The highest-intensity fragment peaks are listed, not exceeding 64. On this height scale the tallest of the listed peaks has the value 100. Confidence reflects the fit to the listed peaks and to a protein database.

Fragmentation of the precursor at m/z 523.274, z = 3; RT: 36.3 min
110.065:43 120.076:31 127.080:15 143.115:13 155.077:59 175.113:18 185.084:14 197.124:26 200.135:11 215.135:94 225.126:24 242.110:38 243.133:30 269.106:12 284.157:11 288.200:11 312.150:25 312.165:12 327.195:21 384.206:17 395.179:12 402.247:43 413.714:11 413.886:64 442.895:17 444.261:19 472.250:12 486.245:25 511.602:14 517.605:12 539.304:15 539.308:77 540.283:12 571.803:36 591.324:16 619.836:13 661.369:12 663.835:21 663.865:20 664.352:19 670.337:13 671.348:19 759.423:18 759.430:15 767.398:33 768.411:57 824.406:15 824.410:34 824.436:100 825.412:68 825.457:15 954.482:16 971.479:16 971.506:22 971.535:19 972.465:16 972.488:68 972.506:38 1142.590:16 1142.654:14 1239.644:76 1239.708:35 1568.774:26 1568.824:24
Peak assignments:
mz,ion
215.135,a2
225.126,b2-H2O
242.110,internal-SPG
243.133,b2
288.200,y2
312.150,b3-H2O
384.206,y6++
402.247,y3
472.250,internal-PGIFG
486.245,y8++
517.605,precursor-NH3+++
539.304,y4
619.836,y11++
670.337,y5
767.398,y6
824.410,y7
971.479,y8
Leading candidate: ELSPGIFGPMHNLR [0.99]
Mods: none
Formula: C70H110N20O19S
Monoisotopic mass: 1566.7977 Da
Backbone bonds with an ion: 9 of 13
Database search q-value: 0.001
Observed mass: 1566.800 Da
Order not fixed by the main ion series: E1-L2, P4-I6, L13-R14

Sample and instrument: Peptides were generated by digestion with trypsin. Instrument = TripleTOF 5600.